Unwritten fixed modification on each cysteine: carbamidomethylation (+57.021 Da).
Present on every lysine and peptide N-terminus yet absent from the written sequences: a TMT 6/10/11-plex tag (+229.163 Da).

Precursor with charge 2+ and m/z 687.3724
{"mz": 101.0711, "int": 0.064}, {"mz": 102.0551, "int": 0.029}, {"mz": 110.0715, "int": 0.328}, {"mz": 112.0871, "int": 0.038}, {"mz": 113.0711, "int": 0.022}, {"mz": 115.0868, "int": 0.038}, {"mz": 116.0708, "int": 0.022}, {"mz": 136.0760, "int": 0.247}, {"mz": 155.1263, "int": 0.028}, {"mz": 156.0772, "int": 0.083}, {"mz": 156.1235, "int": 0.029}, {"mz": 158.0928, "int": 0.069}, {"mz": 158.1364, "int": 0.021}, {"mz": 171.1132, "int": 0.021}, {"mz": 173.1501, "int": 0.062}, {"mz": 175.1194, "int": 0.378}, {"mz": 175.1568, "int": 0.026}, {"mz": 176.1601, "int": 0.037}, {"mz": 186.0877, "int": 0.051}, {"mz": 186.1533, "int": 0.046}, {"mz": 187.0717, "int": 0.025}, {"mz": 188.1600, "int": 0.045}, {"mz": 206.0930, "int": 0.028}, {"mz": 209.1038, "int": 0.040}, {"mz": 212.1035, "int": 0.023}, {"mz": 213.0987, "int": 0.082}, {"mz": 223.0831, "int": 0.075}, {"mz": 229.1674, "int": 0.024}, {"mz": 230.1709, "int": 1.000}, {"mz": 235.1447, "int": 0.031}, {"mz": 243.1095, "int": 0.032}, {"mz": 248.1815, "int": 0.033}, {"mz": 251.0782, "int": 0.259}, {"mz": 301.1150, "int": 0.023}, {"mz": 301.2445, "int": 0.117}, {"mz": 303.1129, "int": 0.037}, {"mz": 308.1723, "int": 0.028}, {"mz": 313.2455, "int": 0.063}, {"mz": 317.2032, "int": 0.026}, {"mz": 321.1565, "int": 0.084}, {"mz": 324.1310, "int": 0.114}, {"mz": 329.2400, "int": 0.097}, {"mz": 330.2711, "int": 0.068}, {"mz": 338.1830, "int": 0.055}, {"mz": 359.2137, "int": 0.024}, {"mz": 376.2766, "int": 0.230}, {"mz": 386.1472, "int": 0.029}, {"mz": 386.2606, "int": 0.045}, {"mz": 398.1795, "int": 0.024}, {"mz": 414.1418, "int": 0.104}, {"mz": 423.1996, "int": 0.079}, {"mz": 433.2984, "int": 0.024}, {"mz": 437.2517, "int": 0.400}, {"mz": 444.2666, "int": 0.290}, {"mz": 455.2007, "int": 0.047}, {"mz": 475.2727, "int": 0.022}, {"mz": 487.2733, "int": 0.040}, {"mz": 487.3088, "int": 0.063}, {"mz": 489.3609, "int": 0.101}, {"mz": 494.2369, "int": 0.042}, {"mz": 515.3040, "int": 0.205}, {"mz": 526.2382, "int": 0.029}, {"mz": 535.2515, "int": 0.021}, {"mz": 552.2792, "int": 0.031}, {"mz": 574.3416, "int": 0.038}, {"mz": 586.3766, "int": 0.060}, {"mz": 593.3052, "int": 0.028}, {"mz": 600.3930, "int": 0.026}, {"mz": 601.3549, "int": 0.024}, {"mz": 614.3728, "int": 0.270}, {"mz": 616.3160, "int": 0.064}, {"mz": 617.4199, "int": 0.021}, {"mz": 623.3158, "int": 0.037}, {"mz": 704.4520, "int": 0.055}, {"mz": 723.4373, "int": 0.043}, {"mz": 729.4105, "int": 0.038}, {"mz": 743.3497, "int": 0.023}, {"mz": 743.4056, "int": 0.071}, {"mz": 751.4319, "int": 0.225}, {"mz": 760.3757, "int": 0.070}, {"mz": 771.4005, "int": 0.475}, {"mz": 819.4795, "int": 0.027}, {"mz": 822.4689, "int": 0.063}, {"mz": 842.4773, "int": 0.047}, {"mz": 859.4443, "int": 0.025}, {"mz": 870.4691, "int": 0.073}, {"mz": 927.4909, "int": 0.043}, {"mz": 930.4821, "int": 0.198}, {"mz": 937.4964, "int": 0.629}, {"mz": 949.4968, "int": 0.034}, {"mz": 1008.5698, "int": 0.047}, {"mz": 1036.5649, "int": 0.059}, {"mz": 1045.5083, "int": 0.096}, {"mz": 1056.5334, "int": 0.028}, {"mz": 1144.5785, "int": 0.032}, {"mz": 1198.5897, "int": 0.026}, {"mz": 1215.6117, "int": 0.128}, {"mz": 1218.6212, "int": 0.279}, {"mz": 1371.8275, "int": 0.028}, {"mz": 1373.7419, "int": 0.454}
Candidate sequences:
  VDAVHADVYR: secure, 99%
Mods: only the fixed ones
Chemical formula: C58[13C]4H97N16[15N]O18
Monoisotopic mass: 1372.7302 Da
Precursor mass error: +0.0 ppm
Matched intensity: 62%
Cleavages seen: 9 of 9
From protein: Condensin complex subunit 2 (NCAPH, Q15003)
Residues: 169-178
Stretches of unproven order: none
Identified fragments:
mz,ion
175.1194,y1
338.1830,y2
437.2517,y3
552.2792,y4
623.3158,y5
760.3757,y6
859.4443,y7
930.4821,y8
1045.5083,y9
329.2400,b1
444.2666,b2
515.3040,b3
614.3728,b4
751.4319,b5
822.4689,b6
937.4964,b7
1036.5649,b8
158.0928,y1-NH3
321.1565,y2-NH3
535.2515,y4-NH3
743.3497,y6-NH3
301.2445,a1
487.3088,a3
586.3766,a4
723.4373,a5
1008.5698,a8
1373.7419,precursor
171.1132,internal-AV
187.0717,internal-DA
209.1038,internal-HA
308.1723,internal-AVH
324.1310,internal-HAD
423.1996,internal-DAVH
110.0715,imm. H
112.0871,imm. R-NH3
136.0760,imm. Y
230.1709,whole tag

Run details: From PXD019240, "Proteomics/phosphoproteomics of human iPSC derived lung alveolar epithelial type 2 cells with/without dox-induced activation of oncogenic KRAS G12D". The sample was prepared from Homo sapiens. Recorded for this sample: strain: iPSC line with NKX2-1 GFP and SFTPC tdTomato reporters; material: iPSC-derived alveolar epithelial type 2 cells; genotype: doxycycline-inducible KRAS G12D in AAVS1; extract: whole proteome; tmt mix: doxycycline vs vehicle. The sample was digested using trypsin. Run on Q Exactive HF-X. These are deconvoluted peaks, so an ion of higher charge, the precursor included, can appear at its 1+ m/z.